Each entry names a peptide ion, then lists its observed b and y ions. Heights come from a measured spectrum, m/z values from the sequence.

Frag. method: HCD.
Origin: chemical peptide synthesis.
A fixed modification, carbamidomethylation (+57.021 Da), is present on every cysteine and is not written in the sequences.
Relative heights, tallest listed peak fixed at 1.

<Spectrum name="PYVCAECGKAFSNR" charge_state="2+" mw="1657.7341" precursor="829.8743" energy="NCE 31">
<m_z>175.119 261.123 289.162 360.192 376.194 470.227 520.222 523.262 534.748 570.267 591.260 594.299 642.281 650.282 699.816 720.302 722.394 779.416 781.348 880.333 937.354 939.447 1065.449 1068.489 1136.486 1139.526 1283.555 1299.557 1398.625 1484.630 1561.689</m_z>
<relInt>0.090 1.000 0.040 0.360 0.170 0.020 0.160 0.190 0.020 0.040 0.090 0.310 0.010 0.400 0.720 0.100 0.070 0.270 0.350 0.040 0.010 0.400 0.070 0.370 0.050 0.430 0.060 0.710 0.330 0.020 0.040</relInt>
<annotation>"y1" "b2" "y2" "b3" "y3" "y8++" "b4" "y4" "y9++" "y10++" "b5" "y5" "b11++" "y11++" "y12++" "b6" "y6" "y7" "y13++" "b7" "b8" "y8" "b9" "y9" "b10" "y10" "b11" "y11" "y12" "b13" "y13"</annotation>
</Spectrum>

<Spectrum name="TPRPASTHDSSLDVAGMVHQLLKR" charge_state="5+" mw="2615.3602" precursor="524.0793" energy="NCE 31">
<m_z>175.119 303.214 342.208 355.209 361.215 384.894 397.753 416.298 424.722 447.288 455.885 482.236 512.808 523.299 525.752 529.382 541.319 569.268 576.837 610.331 625.810 626.371 657.441 683.323 711.378 732.857 734.364 794.500 848.437 893.568</m_z>
<relInt>0.090 0.030 0.020 0.010 0.030 0.040 0.200 0.030 0.020 0.130 0.020 0.110 0.080 0.010 0.100 0.060 0.620 0.230 0.570 0.010 0.070 0.050 0.140 1.000 0.030 0.100 0.010 0.110 0.020 0.020</relInt>
<annotation>"y1" "y2" "y8+++" "b3" "y9+++" "y10+++" "y6++" "y3" "b8++" "y7++" "b13+++" "b9++" "y8++" "b5" "b10++" "y4" "y9++" "b11++" "y10++" "b6" "b12++" "y11++" "y5" "b13++" "b7" "b14++" "b21+++" "y6" "b8" "y7"</annotation>
</Spectrum>

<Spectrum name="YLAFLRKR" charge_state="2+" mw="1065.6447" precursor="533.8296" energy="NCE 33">
<m_z>175.119 277.155 303.214 348.192 360.237 395.756 452.298 495.260 572.399 719.468 764.445 790.505 892.540</m_z>
<relInt>1.000 0.380 0.090 0.160 0.080 0.210 0.240 0.050 0.040 0.090 0.040 0.290 0.550</relInt>
<annotation>"y1" "b2" "y2" "b3" "y5++" "y6++" "y7++" "b4" "y4" "y5" "b6" "y6" "b7"</annotation>
</Spectrum>

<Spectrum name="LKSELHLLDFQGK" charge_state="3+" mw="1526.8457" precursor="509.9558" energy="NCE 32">
<m_z>147.113 204.134 242.186 329.218 332.193 354.706 411.248 458.261 479.261 525.303 535.803 571.345 594.288 598.837 600.325 643.841 691.377 707.372 707.888 708.404 820.456 957.515 1070.599 1286.674</m_z>
<relInt>0.130 0.360 0.130 0.020 0.130 0.200 0.060 0.050 0.730 0.040 0.200 0.030 0.300 0.020 0.040 1.000 0.020 0.470 0.400 0.560 0.340 0.120 0.030 0.020</relInt>
<annotation>"y1" "y2" "b2" "b3" "y3" "b6++" "b7++" "b4" "y4" "b9++" "y9++" "b5" "y5" "b10++" "y10++" "y11++" "b12++" "y6" "y12++" "b6" "y7" "y8" "y9" "y11"</annotation>
</Spectrum>

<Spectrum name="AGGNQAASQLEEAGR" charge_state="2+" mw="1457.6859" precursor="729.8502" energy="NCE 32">
<m_z>129.066 175.119 186.087 232.140 300.130 303.178 428.189 432.220 499.226 561.263 570.263 580.289 657.295 674.347 802.405 889.437 898.438 960.474 1031.512 1159.570</m_z>
<relInt>0.050 0.050 0.040 0.140 0.240 0.210 0.170 0.210 0.120 0.260 0.060 0.020 0.040 0.260 0.210 0.800 0.020 1.000 0.720 0.130</relInt>
<annotation>"b2" "y1" "b3" "y2" "b4" "y3" "b5" "y4" "b6" "y5" "b7" "y11++" "b8" "y6" "y7" "y8" "b10" "y9" "y10" "y11"</annotation>
</Spectrum>

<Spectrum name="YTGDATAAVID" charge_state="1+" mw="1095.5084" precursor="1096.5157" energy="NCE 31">
<m_z>247.129 265.118 437.167 508.204 609.251 680.289 751.326 850.394</m_z>
<relInt>0.159 0.492 0.857 0.556 0.349 0.619 1.000 0.524</relInt>
<annotation>"y2" "b2" "b4" "b5" "b6" "b7" "b8" "b9"</annotation>
</Spectrum>

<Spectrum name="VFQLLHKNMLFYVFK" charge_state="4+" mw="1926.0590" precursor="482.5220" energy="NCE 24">
<m_z>147.113 247.144 278.660 294.181 352.194 375.203 393.250 408.902 490.787 512.279 556.313 560.981 595.326 610.004 612.850 663.855 703.381 720.397 776.939 816.465</m_z>
<relInt>0.177 0.147 0.059 0.206 0.088 0.029 0.206 0.059 0.029 0.177 0.500 0.177 0.029 1.000 0.059 0.118 0.471 0.118 0.177 0.088</relInt>
<annotation>"y1" "b2" "y4++" "y2" "y5++" "b3" "y3" "b10+++" "b8++" "b12+++" "y4" "y13+++" "y9++" "y14+++" "b10++" "y10++" "y5" "y11++" "y12++" "y6"</annotation>
</Spectrum>

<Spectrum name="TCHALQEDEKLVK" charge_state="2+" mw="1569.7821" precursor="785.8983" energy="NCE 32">
<m_z>147.113 262.086 359.265 399.145 470.182 583.266 606.769 616.403 655.359 663.311 711.324 731.430 860.472 988.531 1084.436 1101.615 1172.652 1212.531 1309.711</m_z>
<relInt>0.444 0.167 0.222 0.667 0.556 0.500 0.278 0.333 1.000 0.389 0.333 0.222 0.278 0.389 0.500 0.500 0.667 0.222 0.333</relInt>
<annotation>"y1" "b2" "y3" "b3" "b4" "b5" "b10++" "y5" "y11++" "b11++" "b6" "y6" "y7" "y8" "b9" "y9" "y10" "b10" "y11"</annotation>
</Spectrum>